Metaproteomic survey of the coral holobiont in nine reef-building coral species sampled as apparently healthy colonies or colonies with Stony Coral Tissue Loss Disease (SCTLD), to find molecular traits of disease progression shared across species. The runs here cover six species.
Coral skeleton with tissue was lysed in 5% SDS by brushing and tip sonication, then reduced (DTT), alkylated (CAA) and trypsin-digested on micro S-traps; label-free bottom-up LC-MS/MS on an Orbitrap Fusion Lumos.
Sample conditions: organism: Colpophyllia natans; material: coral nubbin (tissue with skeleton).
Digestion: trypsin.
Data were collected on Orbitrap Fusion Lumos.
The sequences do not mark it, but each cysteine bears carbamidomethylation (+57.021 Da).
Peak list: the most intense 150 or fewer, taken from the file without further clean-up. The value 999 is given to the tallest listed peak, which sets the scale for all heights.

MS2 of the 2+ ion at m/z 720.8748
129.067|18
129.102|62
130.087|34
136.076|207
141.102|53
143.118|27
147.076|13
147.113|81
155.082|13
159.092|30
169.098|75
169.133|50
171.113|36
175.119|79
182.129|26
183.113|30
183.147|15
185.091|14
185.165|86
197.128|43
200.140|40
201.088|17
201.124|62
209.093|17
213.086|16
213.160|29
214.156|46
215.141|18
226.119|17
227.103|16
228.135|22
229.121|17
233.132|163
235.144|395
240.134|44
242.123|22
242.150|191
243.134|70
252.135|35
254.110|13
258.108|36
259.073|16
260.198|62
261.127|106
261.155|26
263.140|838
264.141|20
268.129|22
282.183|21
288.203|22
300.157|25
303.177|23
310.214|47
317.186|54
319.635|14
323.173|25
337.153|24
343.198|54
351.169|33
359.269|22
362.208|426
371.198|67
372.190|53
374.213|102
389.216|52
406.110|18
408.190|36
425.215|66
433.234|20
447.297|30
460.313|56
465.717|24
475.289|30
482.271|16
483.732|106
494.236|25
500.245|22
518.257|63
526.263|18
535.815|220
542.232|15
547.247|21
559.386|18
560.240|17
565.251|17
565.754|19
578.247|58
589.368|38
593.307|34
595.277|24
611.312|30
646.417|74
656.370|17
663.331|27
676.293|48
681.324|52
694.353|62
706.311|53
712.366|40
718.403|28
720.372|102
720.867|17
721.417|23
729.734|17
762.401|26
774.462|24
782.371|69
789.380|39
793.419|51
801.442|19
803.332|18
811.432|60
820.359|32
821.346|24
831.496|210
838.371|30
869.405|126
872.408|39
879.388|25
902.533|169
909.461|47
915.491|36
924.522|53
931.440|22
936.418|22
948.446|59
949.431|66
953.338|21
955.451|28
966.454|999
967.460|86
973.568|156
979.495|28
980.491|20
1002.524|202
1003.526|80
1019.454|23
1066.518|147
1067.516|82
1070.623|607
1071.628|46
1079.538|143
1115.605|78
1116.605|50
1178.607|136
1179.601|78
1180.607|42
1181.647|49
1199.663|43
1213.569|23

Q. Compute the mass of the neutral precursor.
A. 1439.735 Da, where the mass equals 2 times (m/z − 1.00728).

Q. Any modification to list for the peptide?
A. No, none to report.

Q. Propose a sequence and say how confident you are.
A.
  YVVIPSTYEQNK, 0.99

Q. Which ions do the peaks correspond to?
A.
y1-H2O	129.102
y1-NH3	130.087
immonium Y	136.076
y1	147.113
internal PS	185.091
internal VI-CO	185.165
internal VI	213.160
a2	235.144
internal EQ	258.108
y2	261.155
b2	263.140
b2+i	264.141
internal VIP	310.214
b3	362.208
y3-NH3	372.190
y3	389.216
a4	447.297
b4	475.289
y8^2	483.732
y4-H2O	500.245
y4	518.257
internal PSTYE	578.247
y5	681.324
internal PSTYEQ	706.311
p-NH3^2	712.366
y6	782.371
y7	869.405
y8-H2O	948.446
y8-NH3	949.431
y8	966.454
y8+i	967.460
y9	1079.538
y10	1178.607
y10+i	1179.601
y10+2i	1180.607

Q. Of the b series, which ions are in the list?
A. b2, b3 and b4.

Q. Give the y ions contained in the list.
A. y1, y2, y3, y4, y5, y6, y7, y8, y9 and y10.